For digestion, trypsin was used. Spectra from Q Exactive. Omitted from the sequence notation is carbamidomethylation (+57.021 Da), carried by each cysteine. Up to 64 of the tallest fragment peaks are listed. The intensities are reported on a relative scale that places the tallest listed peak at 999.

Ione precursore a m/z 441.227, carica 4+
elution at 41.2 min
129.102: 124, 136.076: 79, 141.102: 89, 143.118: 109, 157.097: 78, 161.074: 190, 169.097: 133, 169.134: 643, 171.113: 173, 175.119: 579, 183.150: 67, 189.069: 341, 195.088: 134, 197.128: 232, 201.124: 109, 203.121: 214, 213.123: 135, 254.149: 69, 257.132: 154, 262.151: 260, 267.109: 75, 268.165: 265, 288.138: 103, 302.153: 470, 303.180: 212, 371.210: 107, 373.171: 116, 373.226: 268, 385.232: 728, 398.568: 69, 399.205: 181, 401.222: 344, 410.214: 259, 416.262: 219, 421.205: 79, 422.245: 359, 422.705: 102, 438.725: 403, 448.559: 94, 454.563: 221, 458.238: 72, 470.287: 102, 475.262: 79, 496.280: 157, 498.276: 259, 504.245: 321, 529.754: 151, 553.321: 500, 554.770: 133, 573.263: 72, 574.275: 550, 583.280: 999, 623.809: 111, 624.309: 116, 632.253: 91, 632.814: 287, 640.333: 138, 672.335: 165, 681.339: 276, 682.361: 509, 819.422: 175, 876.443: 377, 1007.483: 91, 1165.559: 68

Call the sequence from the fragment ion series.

Precursor m/z 441.227 at 4+ works out to 1760.879 Da neutral mass.

The y series goes from the C-terminus, and its starting value is water plus a proton (19.018):
y1 175.119: +156.101 = R
y2 303.180: +128.061 = Q
y3 416.262: +113.082 = L/I
y4 553.321: +137.059 = H
y5 682.361: +129.040 = E
y6 819.422: +137.061 = H
y7 876.443: +57.021 = G
y8 1007.483: +131.040 = M
y10 1165.559: +158.076 = tentatively A + S, or G + T, order unknown
The last y ion falls 596.33 short of MH+, which corresponds to residues left unassigned

Starting from a proton (1.007), the b series reads from the N-terminus:
b2 171.113: +170.106 = tentatively A + V, or G + L/I, order unknown
b3 302.153: +131.040 = M
b4 401.222: +99.069 = V
b5 498.276: +97.054 = P

Given the precursor mass, the b ion at 498.276 and the y ion at 1165.559 break bonds that are 99.06 apart: V

These steps get as far as [gap 170.106]MVPV[gap 158.076]MGHEHLQR, leaving the gaps open. L = Leu or Ile.

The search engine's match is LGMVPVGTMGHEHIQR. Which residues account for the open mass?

LG accounts for the 170.106 gap (calc. 170.106).
GT accounts for the 158.076 gap (calc. 158.069).
Total: 1760.881 Da calculated, 1760.879 Da from the precursor.

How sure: 99%
Interpreted peaks: 129.102 int VG-CO; 143.118 a2; 157.097 int VG; 161.074 int GM-CO; 169.134 int VP-CO; 171.113 b2; 175.119 y1; 189.069 int GM; 195.088 int GH; 197.128 int VP; 254.149 int PVG; 267.109 int HE; 288.138 int GMV; 302.153 b3; 303.180 y2; 373.226 a4; 401.222 b4; 410.214 y6^2+; 416.262 y3; 438.725 y7^2+; 454.563 y12^3+; 498.276 b5; 504.245 y8^2+; 553.321 y4; 554.770 y9^2+; 574.275 y10-H2O^2+; 583.280 y10^2+; 623.809 y11-H2O^2+; 624.309 y11-H2O^2+ 13C; 632.814 y11^2+; 672.335 y12-H2O^2+; 681.339 y12^2+; 682.361 y5; 819.422 y6; 876.443 y7; 1007.483 y8; 1165.559 y10